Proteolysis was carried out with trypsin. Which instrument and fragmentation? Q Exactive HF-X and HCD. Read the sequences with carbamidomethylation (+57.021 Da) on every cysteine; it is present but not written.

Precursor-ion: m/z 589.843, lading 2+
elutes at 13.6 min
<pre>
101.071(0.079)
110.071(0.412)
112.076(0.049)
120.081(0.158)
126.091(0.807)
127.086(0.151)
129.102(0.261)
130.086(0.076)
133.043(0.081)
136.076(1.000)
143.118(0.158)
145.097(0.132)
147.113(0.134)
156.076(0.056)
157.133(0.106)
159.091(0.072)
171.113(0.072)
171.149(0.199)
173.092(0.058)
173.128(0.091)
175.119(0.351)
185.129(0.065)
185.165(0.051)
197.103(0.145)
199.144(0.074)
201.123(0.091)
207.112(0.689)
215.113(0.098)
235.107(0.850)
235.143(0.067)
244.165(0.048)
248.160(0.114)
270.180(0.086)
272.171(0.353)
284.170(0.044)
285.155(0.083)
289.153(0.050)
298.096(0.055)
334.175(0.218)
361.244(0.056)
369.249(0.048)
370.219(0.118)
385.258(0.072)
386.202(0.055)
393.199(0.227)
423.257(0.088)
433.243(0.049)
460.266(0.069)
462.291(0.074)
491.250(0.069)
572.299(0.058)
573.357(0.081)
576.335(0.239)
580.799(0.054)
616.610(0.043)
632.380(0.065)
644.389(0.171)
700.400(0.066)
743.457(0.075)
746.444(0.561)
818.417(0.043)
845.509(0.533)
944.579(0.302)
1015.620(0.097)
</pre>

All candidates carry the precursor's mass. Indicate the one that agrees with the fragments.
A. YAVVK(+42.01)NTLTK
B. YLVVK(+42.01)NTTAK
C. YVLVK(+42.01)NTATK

A; YAVVK(+42.01)NTLTK. Ion matches (b and y): 13 for A, 2 for B and 3 for C.

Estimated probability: 99%
Peaks accounted for: y1 +K 147.113; y2 +T 248.160; y3 +L 361.244; y4 +T 462.291; y5 +N 576.335; y6 +K(+42.01) 746.444; y7 +V 845.509; y7 2+ 423.257; y8 +V 944.579; y9 +A 1015.620; b2 +YA 235.107; b3 +V 334.175; b4 +V 433.243; y1-H2O 129.102; y1-NH3 130.086; a2 207.112; internal-AV 171.113; internal-VV-CO 171.149; internal-VV 199.144; internal-VK(+42.01) 270.180; internal-K(+42.01)N 285.155; internal-VVK(+42.01) 369.249; internal-K(+42.01)NT 386.202; Imm-K(ac)-NH3 126.091; Imm-Y 136.076; Imm-K(ac) 143.118